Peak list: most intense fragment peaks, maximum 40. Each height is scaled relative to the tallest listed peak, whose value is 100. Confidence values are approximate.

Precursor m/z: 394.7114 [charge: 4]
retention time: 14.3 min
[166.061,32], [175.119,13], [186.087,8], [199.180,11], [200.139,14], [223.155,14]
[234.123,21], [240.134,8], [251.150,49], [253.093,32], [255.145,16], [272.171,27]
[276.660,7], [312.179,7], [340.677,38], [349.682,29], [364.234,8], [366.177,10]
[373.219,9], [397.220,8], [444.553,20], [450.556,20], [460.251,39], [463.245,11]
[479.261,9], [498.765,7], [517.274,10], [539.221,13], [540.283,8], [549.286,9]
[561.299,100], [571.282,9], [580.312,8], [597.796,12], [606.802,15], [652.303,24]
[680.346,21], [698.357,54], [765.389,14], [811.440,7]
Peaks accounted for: y1 = 175.12, y2 = 272.17, y3 = 373.22, y4 = 460.25, y5 = 561.30, y6 = 698.36, y6 2+ = 349.68, y7 = 811.44, y8 2+ = 463.25, y9 2+ = 498.77, y10 2+ = 549.29, y11 2+ = 606.80, y12 3+ = 450.56, b3 = 364.23, b4 = 479.26, b4 2+ = 240.13, b5 = 580.31, b7 = 765.39, y2-NH3 = 255.15, y6-H2O = 680.35, y6-H2O 2+ = 340.68, y7-H2O 2+ = 397.22, y10-H2O 2+ = 540.28, y11-H2O 2+ = 597.80, a2 = 199.18, internal-AN = 186.09, internal-IH-CO = 223.16, internal-IH = 251.15, internal-HD = 253.09, internal-IHD = 366.18
Candidate: LIHDTANIHTSTPR - 99%
Elemental formula: C67H110N22O22
Calculated monoisotopic mass: 1574.8165 Da
Share of listed intensity explained: 80%
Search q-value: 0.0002
Residues the ladder does not order: none

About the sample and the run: Taxonomy: Mus musculus. Conditions of this sample: genotype: PSD95-GFP knock-in, Cre in vGAT inhibitory neurons; neuron type: inhibitory; extract: GFP nanobody pull-down of PSD95 complexes. The digest was prepared with trypsin. Acquired on LTQ with HCD.